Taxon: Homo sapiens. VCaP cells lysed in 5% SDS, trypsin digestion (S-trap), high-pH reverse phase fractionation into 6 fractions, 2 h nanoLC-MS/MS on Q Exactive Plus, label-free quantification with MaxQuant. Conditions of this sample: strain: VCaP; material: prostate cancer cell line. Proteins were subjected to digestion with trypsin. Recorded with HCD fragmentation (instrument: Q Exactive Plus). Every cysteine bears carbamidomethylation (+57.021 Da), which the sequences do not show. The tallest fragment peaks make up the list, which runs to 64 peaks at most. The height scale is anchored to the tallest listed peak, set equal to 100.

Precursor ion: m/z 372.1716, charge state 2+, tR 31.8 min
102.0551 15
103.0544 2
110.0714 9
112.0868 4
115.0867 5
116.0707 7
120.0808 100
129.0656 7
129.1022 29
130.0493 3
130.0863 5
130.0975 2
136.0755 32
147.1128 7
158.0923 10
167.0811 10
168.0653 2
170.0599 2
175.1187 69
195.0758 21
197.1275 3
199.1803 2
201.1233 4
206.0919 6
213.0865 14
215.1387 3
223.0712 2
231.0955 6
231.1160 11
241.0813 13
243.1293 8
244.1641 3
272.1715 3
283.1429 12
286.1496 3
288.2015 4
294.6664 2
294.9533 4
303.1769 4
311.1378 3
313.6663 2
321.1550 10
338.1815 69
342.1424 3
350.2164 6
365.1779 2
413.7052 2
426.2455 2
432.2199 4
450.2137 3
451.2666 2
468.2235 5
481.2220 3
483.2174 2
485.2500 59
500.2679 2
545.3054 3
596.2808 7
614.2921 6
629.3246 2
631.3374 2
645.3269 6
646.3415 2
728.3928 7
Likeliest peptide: EEHGSGK - probable
Formula: C29H46N10O13 | Calculated monoisotopic mass: 742.3246 Da | Precursor error: +5.5 ppm | Share of listed intensity explained: 25% | Protein match: Elongator complex protein 3 (ELP3, Q9H9T3) | Location: 511-517 | Protein's organism: Homo sapiens | Stretches of unproven order: H3-G6
Peak assignments: a1 102.0551 | Imm-H 110.0714 | y1-H2O 129.1022 | y1-NH3 130.0863 | y1 147.1128 | a2 231.0955 | b2-H2O 241.0813 | y5++ 243.1293 | y5-NH3 468.2235 | y5 485.2500 | y6-H2O 596.2808 | y6 614.2921